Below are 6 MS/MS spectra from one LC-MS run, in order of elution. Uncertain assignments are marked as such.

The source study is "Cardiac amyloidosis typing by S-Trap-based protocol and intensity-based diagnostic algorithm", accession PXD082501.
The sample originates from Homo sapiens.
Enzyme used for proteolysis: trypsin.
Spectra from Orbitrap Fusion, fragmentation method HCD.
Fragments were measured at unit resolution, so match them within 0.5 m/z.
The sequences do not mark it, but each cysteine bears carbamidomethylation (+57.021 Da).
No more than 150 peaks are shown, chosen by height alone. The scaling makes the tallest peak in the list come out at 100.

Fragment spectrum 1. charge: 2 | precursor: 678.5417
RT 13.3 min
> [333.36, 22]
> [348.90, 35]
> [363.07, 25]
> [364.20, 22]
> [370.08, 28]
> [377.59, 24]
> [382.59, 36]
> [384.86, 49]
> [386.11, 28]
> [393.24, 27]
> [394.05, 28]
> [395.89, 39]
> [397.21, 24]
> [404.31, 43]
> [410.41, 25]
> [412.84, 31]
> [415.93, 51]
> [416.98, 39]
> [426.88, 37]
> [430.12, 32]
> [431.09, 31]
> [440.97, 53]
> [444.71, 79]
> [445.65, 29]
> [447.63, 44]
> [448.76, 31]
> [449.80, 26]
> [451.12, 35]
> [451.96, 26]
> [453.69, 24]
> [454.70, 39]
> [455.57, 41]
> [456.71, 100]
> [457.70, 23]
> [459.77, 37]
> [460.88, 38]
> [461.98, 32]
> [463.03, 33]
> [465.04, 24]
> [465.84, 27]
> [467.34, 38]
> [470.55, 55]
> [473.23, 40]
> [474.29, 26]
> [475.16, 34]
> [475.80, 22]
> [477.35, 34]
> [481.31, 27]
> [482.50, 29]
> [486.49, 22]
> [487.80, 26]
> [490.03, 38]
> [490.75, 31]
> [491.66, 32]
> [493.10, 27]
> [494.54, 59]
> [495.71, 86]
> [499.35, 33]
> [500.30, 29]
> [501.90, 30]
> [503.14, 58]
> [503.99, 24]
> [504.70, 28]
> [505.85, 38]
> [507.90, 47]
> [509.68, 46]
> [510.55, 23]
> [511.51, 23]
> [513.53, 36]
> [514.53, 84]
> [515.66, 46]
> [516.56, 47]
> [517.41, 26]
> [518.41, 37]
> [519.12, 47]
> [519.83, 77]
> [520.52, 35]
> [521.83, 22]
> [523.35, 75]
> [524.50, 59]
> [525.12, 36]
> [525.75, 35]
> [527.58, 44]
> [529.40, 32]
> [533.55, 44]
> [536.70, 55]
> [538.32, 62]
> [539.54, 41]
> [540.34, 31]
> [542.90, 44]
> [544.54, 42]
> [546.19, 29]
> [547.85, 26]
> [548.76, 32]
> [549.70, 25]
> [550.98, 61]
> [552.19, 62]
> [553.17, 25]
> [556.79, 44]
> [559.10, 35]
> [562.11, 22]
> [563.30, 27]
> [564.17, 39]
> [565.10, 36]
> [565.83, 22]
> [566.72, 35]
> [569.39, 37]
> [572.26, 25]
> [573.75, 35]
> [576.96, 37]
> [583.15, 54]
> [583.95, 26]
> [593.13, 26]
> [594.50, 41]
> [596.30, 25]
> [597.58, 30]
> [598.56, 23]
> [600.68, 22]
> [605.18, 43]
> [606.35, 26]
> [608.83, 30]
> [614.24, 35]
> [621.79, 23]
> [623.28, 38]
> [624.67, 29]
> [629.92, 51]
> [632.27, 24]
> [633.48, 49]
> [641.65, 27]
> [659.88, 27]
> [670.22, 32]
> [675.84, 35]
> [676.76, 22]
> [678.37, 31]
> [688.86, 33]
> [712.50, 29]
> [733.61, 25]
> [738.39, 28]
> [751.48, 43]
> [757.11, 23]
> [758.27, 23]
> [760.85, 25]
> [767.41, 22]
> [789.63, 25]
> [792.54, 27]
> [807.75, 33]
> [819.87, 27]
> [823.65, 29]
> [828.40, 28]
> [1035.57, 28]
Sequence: no confident match

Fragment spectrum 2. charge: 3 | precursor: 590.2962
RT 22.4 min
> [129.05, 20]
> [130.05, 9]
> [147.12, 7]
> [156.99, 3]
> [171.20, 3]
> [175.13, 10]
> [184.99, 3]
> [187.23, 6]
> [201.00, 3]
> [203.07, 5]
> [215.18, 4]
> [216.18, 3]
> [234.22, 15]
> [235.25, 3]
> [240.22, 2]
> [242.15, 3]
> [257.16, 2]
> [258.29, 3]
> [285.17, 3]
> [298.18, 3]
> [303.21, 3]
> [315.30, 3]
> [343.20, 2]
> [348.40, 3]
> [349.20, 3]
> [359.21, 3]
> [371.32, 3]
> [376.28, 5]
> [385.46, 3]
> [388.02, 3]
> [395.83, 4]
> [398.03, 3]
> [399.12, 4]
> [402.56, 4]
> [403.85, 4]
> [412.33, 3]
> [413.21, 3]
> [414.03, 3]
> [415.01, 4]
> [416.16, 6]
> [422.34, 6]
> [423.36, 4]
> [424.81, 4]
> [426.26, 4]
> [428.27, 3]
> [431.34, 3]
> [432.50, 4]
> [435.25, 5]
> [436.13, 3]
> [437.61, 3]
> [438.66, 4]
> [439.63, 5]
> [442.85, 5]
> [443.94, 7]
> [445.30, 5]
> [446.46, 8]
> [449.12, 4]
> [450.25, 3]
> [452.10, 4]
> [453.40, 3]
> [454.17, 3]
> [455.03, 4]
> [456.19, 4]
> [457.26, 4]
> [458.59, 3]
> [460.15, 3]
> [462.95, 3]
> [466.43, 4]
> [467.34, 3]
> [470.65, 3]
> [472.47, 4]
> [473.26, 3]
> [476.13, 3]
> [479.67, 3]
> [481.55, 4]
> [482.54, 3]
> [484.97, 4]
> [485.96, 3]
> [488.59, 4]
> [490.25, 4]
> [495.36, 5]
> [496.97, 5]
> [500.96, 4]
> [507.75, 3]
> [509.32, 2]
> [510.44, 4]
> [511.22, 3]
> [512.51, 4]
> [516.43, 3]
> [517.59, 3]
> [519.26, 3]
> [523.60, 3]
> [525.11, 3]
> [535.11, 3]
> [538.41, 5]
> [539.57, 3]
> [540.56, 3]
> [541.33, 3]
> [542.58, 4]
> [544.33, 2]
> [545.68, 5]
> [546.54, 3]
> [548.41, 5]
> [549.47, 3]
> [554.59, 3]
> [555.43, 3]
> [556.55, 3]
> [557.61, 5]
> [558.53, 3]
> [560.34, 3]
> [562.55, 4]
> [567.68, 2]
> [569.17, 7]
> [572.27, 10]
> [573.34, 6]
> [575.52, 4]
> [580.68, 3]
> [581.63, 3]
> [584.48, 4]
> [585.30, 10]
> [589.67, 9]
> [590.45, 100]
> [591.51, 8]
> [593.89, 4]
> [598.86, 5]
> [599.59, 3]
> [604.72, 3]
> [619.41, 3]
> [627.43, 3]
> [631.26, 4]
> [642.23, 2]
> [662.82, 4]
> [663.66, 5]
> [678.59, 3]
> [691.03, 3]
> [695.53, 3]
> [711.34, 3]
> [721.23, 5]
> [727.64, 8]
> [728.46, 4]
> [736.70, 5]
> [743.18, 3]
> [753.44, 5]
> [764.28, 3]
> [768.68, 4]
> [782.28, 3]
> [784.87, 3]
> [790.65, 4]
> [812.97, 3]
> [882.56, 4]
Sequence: TTIKEISM[+15.9949]QKEDDSK
Posterior probability: 0.40
What each peak is: 129.05 (y1-H2O); 147.12 (y1); 175.13 (a2); 203.07 (b2); 234.22 (y2); 298.18 (b3-H2O); 349.20 (y3); 598.86 (y10^2+); 727.64 (y12^2+)

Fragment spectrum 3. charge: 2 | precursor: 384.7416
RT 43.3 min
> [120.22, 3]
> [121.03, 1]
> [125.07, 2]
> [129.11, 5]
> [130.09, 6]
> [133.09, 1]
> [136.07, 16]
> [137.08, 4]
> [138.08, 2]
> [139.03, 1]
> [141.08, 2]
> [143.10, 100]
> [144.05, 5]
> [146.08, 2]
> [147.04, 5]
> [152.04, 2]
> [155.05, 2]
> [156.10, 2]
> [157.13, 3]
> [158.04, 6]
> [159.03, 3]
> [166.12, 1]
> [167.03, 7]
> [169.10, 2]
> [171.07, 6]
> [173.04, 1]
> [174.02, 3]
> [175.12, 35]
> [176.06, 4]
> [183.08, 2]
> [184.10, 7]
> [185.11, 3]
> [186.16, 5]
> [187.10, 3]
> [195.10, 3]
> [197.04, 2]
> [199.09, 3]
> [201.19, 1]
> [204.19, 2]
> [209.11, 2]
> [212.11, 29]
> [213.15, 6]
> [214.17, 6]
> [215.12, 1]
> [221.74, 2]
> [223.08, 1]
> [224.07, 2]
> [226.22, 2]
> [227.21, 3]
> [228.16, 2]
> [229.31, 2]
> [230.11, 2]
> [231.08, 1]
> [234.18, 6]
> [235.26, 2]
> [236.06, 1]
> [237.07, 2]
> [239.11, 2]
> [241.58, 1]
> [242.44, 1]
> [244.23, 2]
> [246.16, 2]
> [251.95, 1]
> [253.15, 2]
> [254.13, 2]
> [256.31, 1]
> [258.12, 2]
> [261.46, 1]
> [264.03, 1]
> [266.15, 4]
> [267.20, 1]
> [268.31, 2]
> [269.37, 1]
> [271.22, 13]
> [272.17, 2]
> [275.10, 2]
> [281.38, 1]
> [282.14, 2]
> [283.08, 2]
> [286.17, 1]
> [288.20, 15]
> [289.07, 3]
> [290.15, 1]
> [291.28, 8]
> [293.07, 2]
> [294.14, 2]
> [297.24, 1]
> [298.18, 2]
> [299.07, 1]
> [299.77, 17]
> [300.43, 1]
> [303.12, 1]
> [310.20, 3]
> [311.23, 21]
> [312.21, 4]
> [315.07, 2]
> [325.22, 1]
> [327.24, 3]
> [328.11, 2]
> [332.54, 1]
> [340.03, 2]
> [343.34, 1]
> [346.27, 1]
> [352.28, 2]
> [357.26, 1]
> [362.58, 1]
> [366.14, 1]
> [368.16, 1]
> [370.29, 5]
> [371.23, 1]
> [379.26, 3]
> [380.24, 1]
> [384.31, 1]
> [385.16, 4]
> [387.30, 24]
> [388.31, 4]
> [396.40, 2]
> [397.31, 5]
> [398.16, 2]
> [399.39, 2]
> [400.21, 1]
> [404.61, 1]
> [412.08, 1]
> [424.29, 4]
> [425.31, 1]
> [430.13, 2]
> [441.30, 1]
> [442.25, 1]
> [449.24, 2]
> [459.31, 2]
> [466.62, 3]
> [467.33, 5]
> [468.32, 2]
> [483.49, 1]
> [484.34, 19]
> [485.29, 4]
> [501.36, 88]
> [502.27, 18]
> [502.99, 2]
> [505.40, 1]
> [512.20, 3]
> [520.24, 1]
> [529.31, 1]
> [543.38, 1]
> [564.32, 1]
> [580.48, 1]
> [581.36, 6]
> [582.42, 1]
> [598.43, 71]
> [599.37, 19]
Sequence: GIPNVLR
Posterior probability: 0.70
What each peak is: 143.10 (a2); 157.13 (y1-H2O); 171.07 (b2); 175.12 (y1); 271.22 (y2-NH3); 288.20 (y2); 299.77 (y5^2+); 370.29 (y3-NH3); 371.23 (y3-NH3 isotope); 387.30 (y3); 388.31 (y3 isotope); 484.34 (y4-NH3); 485.29 (y4-NH3 isotope); 501.36 (y4); 502.27 (y4 isotope); 581.36 (y5-NH3); 582.42 (y5-NH3 isotope); 598.43 (y5); 599.37 (y5 isotope)

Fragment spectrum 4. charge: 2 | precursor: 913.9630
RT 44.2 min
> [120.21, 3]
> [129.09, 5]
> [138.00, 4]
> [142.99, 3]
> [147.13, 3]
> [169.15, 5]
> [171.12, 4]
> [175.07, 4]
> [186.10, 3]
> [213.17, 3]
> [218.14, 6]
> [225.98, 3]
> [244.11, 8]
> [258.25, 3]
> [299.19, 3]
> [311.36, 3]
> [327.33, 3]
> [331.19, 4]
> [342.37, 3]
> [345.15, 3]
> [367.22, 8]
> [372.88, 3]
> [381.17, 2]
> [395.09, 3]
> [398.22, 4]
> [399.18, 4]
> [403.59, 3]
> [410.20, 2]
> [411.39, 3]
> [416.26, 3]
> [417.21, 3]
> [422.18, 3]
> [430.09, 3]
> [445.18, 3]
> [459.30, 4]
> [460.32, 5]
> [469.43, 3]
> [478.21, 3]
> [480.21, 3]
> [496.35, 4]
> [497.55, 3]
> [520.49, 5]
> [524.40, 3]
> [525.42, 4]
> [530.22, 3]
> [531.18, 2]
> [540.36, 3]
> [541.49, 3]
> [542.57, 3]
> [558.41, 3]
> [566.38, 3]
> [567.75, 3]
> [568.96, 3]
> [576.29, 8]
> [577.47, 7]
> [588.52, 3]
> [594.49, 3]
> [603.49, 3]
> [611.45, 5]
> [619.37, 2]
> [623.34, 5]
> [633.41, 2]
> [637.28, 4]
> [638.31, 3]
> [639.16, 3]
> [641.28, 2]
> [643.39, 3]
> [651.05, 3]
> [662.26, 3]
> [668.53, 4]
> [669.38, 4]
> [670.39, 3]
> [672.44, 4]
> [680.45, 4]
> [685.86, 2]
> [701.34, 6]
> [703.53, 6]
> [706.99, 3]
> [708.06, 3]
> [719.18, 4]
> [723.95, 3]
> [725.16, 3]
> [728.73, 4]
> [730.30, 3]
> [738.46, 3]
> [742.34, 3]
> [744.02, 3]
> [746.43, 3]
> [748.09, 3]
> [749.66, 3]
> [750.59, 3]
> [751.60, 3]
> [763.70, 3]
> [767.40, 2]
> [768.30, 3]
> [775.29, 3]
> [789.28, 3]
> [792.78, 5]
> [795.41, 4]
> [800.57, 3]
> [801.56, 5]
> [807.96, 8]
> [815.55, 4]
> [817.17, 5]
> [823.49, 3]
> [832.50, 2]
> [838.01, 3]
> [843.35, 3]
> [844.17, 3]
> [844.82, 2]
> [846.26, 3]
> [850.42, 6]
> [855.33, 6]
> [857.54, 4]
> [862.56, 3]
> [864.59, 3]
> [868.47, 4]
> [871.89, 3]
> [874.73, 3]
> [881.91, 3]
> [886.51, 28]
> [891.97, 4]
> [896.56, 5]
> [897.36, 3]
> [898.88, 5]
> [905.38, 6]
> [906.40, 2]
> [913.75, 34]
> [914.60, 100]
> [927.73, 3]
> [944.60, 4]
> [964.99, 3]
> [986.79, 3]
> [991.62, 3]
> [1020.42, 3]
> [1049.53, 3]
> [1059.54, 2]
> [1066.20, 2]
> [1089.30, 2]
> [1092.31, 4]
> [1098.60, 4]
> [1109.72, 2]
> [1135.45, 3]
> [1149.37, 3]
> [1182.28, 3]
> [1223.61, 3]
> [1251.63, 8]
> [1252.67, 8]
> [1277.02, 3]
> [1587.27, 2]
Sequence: no peptide assigned

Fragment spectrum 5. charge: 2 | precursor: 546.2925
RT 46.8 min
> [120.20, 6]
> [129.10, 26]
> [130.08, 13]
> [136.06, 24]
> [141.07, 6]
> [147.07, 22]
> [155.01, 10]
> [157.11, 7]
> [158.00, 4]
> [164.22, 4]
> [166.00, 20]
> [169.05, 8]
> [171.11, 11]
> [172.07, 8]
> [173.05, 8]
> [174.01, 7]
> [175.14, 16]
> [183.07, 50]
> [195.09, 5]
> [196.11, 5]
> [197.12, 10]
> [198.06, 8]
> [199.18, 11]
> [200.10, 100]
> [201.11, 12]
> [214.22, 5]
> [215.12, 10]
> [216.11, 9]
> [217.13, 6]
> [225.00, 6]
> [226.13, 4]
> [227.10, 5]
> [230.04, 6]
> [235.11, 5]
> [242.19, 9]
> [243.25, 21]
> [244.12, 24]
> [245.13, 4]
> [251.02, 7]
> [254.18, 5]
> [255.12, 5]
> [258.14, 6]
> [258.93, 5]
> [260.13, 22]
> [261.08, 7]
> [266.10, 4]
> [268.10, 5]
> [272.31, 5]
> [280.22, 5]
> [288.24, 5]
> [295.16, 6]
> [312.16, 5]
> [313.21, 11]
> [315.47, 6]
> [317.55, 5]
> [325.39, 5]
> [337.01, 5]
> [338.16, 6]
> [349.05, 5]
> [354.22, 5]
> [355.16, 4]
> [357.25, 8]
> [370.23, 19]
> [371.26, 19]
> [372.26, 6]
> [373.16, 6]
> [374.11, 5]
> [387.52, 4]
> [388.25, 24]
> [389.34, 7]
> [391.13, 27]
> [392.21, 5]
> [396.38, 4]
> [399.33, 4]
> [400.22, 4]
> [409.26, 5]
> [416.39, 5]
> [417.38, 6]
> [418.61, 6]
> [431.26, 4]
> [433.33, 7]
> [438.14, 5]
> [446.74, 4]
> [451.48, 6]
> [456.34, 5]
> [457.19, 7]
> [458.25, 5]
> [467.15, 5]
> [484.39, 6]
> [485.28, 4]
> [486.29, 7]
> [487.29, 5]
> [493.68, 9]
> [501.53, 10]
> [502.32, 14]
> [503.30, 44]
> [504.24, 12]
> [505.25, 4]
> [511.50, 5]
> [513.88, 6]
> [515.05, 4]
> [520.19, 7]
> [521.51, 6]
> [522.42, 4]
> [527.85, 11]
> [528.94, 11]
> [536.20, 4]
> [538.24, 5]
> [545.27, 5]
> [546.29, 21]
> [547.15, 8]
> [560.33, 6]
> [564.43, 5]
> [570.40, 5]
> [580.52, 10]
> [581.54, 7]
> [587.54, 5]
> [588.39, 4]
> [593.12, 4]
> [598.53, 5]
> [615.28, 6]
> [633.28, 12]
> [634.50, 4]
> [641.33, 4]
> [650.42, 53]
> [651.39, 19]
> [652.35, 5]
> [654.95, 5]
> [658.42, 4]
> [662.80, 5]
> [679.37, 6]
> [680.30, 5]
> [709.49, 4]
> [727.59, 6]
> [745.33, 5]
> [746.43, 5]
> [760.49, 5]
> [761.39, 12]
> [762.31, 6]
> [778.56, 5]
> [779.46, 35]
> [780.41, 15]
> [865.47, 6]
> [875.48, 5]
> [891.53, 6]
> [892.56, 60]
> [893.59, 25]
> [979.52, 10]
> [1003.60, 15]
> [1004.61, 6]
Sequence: no peptide assigned

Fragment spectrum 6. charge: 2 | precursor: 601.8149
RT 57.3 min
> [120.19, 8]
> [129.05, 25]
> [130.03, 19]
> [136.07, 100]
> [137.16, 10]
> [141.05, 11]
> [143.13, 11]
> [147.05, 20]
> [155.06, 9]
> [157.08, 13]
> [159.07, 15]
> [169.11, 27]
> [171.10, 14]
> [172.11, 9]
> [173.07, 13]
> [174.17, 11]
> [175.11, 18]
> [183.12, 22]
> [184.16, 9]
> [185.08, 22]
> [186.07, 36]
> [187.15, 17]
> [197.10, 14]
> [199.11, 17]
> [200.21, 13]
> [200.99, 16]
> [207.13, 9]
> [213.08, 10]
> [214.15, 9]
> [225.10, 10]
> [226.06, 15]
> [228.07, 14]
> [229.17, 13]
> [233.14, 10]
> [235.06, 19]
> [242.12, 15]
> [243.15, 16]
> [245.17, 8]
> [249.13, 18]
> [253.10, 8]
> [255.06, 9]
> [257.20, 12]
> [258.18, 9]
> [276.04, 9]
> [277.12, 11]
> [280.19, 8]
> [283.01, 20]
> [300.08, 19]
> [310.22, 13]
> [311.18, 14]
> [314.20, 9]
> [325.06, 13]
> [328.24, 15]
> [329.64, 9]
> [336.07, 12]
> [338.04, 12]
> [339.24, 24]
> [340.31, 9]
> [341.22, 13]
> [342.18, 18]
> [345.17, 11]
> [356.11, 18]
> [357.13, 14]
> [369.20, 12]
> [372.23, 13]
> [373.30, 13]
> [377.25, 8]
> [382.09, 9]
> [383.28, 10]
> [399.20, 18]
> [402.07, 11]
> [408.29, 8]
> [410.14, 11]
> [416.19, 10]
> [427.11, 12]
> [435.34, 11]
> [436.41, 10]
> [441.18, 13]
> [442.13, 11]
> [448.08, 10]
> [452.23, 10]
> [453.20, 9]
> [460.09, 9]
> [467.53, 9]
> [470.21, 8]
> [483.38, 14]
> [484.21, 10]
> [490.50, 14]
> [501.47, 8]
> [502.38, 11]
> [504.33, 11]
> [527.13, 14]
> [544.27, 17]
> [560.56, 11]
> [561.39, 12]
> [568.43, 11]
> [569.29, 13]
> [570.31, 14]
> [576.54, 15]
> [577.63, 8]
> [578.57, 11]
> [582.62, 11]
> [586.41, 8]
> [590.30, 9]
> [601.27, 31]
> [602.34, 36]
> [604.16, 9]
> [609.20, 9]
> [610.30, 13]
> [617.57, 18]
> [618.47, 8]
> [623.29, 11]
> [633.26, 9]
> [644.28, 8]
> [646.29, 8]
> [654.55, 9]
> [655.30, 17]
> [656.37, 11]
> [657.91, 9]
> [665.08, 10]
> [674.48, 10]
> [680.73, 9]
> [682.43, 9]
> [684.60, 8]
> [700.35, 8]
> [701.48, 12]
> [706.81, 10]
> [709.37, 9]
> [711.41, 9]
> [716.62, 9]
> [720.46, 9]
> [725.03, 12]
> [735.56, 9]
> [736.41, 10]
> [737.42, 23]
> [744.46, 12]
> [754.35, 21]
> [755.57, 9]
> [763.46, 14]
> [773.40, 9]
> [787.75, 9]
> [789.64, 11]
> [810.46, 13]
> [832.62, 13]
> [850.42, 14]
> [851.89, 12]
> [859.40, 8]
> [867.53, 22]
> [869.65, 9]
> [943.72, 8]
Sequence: unidentified